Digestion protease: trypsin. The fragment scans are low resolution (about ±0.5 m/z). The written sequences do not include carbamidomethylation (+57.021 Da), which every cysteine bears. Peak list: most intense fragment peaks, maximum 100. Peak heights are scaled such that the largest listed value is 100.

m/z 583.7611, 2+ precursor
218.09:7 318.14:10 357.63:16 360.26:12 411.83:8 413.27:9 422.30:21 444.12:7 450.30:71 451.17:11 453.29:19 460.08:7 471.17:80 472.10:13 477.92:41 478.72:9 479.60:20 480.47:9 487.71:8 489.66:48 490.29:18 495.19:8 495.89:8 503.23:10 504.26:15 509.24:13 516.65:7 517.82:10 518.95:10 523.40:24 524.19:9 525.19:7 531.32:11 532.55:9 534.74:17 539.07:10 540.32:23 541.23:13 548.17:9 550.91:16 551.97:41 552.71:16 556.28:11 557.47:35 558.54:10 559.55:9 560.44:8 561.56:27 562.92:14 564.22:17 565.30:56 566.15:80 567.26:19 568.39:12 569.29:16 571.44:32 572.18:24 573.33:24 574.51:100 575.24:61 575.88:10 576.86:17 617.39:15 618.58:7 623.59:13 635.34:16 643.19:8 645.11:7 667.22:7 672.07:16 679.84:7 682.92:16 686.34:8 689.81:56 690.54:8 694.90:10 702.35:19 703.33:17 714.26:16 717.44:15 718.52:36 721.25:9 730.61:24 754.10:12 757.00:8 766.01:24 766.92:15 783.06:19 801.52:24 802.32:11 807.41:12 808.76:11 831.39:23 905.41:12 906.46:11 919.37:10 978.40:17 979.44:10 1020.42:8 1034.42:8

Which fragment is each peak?
450.30 is y(4); 565.30 is y(5) +D; 702.35 is y(6) +H; 831.39 is y(7) +E; 978.40 is y(8) +F; 489.66 is y(8)^2; 717.44 is b(6); 919.37 is b(8) +AM; 1020.42 is b(9) +T; 318.14 is b(3)-H2O; 574.51 is precursor-H2O^2; 451.17 is y(4)+i; 979.44 is y(8)+i

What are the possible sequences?
STFEHDAMTK
Match probability: 99%
Runners-up: n/a